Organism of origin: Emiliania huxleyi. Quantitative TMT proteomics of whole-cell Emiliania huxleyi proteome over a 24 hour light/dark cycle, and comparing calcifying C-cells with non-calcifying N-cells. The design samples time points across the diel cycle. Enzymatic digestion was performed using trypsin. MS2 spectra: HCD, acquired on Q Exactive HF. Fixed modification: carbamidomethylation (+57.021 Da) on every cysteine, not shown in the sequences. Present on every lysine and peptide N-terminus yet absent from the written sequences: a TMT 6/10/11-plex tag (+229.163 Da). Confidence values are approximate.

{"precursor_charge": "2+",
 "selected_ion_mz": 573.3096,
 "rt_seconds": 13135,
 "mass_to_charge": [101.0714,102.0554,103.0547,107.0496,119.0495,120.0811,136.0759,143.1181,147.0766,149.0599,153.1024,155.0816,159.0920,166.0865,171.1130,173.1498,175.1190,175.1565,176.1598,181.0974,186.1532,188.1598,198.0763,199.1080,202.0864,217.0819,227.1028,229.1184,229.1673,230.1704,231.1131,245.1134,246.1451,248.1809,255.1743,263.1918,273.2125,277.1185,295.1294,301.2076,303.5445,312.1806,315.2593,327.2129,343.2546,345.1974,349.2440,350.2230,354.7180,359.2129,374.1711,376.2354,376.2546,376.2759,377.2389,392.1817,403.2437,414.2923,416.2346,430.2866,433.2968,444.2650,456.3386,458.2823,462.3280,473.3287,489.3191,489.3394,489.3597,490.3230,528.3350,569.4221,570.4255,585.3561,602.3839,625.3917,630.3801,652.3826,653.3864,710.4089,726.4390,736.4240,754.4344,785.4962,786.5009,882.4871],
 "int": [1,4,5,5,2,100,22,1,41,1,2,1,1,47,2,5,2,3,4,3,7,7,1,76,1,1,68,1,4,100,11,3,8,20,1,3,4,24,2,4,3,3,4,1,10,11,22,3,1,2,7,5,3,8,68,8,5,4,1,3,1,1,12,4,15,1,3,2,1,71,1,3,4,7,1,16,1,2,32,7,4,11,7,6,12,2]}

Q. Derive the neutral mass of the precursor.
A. With 1.00728 as the proton mass, (m/z − 1.00728) × 2 = 1144.605 Da.

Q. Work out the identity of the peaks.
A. 166.0865 (y(1)) | 295.1294 (y(2)) | 392.1817 (y(3)) | 377.2389 (b(1)) | 490.3230 (b(2)) | 653.3864 (b(3)) | 754.4344 (b(4)) | 277.1185 (y(2)-H2O) | 374.1711 (y(3)-H2O) | 736.4240 (b(4)-H2O) | 349.2440 (a(1)) | 462.3280 (a(2)) | 625.3917 (a(3)) | 726.4390 (a(4)) | 171.1130 (TP-CO internal) | 181.0974 (TP-H2O internal) | 199.1080 (TP internal) | 227.1028 (PE internal) | 102.0554 (immonium E) | 120.0811 (immonium F) | 136.0759 (immonium Y) | 230.1704 (tag ion)

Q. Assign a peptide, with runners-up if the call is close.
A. FLYTPEF [near certain, 98%]

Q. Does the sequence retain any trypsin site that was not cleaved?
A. No.

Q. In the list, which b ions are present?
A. b1, b2, b3 and b4.